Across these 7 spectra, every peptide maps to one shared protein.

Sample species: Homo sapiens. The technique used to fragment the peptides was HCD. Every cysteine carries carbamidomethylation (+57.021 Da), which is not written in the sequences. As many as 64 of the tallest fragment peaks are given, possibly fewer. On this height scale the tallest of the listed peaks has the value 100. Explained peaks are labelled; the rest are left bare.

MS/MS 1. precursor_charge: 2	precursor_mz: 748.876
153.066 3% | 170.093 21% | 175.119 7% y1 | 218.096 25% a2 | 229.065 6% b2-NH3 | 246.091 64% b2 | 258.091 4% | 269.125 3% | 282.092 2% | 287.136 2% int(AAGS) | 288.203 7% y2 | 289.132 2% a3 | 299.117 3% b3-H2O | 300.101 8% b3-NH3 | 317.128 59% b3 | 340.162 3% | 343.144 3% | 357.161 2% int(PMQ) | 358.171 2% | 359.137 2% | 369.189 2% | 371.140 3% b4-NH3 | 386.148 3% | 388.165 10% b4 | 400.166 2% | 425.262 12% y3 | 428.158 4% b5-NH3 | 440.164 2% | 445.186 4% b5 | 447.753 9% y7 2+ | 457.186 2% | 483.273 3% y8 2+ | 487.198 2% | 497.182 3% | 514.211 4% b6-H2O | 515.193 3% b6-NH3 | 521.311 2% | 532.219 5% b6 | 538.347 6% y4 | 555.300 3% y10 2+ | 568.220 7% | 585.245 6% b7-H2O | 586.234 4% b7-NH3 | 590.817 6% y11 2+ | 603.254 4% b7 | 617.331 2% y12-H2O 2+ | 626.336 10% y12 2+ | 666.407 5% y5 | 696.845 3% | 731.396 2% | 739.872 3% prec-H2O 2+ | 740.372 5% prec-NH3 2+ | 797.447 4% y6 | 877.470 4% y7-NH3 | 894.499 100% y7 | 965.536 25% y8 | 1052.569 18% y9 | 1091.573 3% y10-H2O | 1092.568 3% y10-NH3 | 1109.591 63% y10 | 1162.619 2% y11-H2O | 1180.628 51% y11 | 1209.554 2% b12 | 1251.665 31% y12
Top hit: NMAAGSAPMQLHLR, 99%

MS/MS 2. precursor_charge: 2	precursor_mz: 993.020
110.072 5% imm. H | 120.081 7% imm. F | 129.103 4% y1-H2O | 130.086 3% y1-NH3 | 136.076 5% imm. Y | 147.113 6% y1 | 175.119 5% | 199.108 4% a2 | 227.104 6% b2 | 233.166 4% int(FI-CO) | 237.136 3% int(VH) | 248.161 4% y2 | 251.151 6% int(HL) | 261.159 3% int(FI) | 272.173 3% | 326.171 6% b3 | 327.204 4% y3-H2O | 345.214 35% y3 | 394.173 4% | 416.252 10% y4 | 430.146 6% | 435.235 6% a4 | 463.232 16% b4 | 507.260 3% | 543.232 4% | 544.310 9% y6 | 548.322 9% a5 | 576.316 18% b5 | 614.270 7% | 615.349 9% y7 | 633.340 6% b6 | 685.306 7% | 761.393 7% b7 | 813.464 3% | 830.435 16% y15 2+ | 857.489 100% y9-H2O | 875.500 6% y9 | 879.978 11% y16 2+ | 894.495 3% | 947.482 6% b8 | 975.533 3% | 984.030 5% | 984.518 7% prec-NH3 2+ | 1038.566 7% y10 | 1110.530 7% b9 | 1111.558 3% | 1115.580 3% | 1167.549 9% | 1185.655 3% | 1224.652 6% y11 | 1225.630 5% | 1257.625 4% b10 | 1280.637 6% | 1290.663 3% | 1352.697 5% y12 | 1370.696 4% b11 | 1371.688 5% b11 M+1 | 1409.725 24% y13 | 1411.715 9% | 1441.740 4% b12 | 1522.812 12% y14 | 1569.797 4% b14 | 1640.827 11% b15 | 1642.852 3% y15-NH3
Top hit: PEVHLGQWYFIAGAAPTK, 99%

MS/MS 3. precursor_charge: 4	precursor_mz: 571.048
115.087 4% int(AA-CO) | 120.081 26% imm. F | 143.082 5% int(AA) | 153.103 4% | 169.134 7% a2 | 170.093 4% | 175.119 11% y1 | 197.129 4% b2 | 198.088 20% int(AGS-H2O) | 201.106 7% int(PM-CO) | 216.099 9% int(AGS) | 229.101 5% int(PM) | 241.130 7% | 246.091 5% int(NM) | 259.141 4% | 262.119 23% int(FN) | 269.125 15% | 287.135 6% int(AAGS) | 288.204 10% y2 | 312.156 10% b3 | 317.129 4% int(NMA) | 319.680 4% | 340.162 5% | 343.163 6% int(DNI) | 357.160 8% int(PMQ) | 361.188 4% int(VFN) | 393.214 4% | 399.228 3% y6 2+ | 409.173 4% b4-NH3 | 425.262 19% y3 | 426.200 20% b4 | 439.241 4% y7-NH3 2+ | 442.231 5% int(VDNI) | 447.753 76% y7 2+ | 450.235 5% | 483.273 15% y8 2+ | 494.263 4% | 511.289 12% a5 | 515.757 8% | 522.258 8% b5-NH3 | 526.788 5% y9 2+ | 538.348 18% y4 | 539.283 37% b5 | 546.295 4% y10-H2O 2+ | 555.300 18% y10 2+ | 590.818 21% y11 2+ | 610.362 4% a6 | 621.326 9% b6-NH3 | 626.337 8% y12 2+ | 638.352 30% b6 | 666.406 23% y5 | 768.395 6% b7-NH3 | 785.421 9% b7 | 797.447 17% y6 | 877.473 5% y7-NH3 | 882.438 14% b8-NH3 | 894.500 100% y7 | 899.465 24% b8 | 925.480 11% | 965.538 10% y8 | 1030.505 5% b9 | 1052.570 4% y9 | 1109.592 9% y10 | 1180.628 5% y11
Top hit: PVDNIVFNMAAGSAPMQLHLR, 99%

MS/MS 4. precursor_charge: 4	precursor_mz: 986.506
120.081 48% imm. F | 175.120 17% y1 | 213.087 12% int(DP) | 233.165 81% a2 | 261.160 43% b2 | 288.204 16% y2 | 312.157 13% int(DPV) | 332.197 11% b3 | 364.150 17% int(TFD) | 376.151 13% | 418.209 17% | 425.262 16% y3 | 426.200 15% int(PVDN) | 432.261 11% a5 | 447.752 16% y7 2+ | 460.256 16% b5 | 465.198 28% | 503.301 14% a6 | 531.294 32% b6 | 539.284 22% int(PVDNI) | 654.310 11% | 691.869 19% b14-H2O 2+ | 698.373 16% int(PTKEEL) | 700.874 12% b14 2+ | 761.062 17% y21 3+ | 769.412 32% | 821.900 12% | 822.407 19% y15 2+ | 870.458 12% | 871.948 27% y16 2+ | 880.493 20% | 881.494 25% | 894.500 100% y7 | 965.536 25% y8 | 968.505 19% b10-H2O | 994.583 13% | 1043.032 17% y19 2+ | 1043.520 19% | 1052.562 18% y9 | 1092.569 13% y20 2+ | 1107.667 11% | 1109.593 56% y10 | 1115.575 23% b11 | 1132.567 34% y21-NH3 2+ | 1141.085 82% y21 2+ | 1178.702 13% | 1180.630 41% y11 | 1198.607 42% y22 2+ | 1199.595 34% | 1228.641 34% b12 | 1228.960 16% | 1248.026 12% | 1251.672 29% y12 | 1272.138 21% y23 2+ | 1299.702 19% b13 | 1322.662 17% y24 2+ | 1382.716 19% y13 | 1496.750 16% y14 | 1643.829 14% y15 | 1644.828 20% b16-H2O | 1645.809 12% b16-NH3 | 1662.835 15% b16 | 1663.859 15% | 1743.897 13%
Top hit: FIAGAAPTKEELATFDPVDNIVFNMAAGSAPMQLHLR, 99%

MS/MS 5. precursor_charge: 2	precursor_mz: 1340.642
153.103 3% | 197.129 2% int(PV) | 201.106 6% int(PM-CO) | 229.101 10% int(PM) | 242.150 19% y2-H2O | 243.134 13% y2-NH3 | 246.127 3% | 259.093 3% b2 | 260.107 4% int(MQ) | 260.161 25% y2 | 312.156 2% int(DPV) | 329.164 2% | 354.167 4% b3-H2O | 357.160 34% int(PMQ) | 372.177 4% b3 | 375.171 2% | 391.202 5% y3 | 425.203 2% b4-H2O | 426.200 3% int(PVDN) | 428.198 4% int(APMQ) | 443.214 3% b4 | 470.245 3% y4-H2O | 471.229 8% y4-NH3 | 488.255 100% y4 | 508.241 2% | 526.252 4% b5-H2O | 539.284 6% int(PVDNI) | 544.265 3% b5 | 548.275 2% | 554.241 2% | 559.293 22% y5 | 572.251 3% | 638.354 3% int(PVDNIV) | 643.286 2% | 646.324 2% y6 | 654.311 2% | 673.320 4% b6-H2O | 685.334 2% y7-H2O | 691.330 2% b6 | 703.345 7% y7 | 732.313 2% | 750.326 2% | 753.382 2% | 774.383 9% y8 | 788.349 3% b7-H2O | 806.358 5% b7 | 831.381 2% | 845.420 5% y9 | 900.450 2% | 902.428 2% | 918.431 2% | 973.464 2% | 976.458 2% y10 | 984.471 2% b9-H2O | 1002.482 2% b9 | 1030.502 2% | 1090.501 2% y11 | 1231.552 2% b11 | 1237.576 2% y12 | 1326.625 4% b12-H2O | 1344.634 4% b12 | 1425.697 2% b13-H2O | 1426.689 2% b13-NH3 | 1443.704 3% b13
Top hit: EELATFDPVDNIVFNMAAGSAPMQL, 99%

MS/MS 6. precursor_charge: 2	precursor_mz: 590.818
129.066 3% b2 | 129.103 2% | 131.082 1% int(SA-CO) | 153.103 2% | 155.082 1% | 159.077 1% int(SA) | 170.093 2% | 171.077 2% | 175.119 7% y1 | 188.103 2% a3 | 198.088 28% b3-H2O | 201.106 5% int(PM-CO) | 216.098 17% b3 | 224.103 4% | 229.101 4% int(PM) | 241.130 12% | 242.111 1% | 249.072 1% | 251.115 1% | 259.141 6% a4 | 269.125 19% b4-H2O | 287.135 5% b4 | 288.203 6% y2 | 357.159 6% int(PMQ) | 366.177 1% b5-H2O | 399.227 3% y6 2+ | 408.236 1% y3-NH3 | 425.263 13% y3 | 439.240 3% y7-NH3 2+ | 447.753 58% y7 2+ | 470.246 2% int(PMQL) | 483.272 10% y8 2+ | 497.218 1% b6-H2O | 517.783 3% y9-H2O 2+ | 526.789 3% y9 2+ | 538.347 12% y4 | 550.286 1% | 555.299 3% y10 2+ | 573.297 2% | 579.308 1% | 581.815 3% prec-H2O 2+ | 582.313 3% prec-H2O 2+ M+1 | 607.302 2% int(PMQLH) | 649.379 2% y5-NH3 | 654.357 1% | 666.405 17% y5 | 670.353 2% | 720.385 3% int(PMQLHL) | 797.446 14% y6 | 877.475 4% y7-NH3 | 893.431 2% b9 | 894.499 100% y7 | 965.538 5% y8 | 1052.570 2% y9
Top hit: AGSAPMQLHLR, 99%

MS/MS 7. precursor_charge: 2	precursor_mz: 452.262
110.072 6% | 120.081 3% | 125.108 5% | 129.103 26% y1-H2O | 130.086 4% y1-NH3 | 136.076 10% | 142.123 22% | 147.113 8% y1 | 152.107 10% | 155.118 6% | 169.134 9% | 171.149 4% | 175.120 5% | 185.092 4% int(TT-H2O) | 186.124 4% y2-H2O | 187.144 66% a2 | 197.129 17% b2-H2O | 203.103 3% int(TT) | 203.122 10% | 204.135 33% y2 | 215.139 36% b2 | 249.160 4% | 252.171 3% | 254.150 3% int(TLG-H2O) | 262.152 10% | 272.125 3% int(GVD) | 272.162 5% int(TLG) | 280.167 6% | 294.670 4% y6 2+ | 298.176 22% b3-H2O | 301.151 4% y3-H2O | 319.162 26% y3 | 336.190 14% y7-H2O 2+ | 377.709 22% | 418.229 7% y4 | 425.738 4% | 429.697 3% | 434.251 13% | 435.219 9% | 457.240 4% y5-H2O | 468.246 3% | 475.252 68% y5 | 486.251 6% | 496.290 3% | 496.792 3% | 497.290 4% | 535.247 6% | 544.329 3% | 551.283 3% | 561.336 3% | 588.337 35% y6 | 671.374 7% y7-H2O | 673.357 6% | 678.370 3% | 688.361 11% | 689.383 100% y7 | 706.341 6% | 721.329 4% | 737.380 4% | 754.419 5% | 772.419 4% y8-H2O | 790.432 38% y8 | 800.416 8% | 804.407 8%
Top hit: LTTLGVDGK, 99%

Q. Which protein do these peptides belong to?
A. Apolipoprotein M (APOM, O95445).

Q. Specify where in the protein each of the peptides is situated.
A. LTTLGVDGK (29-37), PEVHLGQWYFIAGAAPTK (40-57), FIAGAAPTKEELATFDPVDNIVFNMAAGSAPMQLHLR (49-85), EELATFDPVDNIVFNMAAGSAPMQL (58-82), PVDNIVFNMAAGSAPMQLHLR (65-85), NMAAGSAPMQLHLR (72-85), AGSAPMQLHLR (75-85).

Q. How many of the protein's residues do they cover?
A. They cover 55 of 188 residues (29%).